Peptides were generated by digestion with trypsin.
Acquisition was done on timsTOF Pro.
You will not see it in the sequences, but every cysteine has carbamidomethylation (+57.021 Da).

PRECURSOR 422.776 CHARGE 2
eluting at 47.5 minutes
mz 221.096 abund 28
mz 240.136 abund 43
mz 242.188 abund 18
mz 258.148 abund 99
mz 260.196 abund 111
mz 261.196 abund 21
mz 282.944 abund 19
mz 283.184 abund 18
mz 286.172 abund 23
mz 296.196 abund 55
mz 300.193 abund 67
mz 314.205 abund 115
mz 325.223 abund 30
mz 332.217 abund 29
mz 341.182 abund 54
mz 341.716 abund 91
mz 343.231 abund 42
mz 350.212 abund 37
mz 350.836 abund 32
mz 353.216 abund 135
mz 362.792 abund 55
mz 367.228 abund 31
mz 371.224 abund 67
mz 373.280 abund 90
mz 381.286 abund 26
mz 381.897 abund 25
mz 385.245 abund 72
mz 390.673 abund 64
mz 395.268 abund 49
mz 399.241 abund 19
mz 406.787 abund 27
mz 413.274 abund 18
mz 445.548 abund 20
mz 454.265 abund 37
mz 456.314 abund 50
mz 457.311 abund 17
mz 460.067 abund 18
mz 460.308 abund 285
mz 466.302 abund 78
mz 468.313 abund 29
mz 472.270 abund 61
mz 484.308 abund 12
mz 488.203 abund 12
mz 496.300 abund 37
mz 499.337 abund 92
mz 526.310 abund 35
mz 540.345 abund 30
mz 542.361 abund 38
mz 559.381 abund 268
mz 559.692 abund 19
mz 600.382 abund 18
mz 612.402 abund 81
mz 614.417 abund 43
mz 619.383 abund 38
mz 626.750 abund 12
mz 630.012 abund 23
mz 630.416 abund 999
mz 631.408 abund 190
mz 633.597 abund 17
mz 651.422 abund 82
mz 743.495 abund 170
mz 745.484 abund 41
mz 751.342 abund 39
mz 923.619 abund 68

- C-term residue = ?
  Lysine, i.e. K.

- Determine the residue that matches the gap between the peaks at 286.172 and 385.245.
  With a residue mass of 99.068, valine (V) matches the gap of 99.073.

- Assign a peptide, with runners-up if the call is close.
  TLAVSILK
Confidence: very strong, 99%

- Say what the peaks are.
  260.196 (y2) | 286.172 (b3) | 296.196 (internal SIL-18) | 300.193 (internal VSI) | 314.205 (internal SIL) | 367.228 (b4-18) | 373.280 (y3) | 385.245 (b4) | 413.274 (internal VSIL) | 454.265 (b5-18) | 460.308 (y4) | 472.270 (b5) | 542.361 (y5-17) | 559.381 (y5) | 612.402 (y6-18) | 630.416 (y6) | 743.495 (y7)

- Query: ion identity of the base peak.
  At m/z 630.416 the ion is y6, which denotes the last 6 residues (AVSILK), charge 1+.

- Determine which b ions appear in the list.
  b3, b4 and b5.